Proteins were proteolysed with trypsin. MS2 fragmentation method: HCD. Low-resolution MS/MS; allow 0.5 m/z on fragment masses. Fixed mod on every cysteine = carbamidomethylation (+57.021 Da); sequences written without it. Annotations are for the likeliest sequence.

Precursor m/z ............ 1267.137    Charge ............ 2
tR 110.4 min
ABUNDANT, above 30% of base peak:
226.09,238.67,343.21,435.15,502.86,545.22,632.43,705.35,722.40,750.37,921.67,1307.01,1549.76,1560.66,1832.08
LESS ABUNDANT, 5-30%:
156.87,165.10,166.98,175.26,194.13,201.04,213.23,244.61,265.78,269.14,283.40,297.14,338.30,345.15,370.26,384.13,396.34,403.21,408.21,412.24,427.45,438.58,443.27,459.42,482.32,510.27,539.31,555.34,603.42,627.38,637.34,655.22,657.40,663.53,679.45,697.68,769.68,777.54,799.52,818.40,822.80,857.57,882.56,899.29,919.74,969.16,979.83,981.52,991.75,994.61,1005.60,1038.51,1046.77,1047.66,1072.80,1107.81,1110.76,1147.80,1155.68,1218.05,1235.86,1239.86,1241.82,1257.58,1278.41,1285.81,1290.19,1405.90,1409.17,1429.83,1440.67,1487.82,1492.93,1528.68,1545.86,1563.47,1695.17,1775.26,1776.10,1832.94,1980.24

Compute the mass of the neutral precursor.
Evaluating 2 × (m/z − 1.00728) gives 2532.259 Da.

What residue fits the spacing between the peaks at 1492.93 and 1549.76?
The residue matching the gap of 56.83 is glycine (G), residue mass 57.02.

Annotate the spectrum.
y1 at 175.26 | y3 at 435.15 | b5 at 555.34 | y5-18 at 603.42 | y9 at 921.67 | y21^2 at 1046.77 | y11 at 1107.81 | b11-18 or y22^2 at 1110.76 | y12 at 1235.86 | y13 at 1307.01 | y14 at 1405.90 | y15 at 1492.93 | y16 at 1549.76 | y19 at 1832.08 | y19+i at 1832.94

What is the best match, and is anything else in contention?
1. VVDQLFGPQGSVAQSVGGDAADFLR (confidence 0.99)